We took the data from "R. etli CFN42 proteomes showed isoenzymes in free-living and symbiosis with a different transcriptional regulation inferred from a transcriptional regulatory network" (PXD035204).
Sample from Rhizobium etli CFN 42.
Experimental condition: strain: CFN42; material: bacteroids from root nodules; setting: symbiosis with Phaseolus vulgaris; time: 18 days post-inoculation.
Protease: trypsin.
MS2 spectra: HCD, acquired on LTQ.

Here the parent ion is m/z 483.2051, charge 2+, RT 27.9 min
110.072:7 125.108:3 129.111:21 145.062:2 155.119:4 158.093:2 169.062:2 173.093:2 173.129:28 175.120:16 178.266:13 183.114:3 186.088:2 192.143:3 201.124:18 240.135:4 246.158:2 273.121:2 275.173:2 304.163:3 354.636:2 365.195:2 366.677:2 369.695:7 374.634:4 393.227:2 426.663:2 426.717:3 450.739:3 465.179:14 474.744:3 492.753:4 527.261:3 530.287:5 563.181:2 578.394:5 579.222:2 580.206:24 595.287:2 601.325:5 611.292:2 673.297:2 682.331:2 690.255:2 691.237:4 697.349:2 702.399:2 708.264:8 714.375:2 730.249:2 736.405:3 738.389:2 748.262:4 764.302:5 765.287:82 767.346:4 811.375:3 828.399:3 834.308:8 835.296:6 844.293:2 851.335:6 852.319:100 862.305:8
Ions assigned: -
Peptide matches: not identified
Precursor neutral mass: 964.396 Da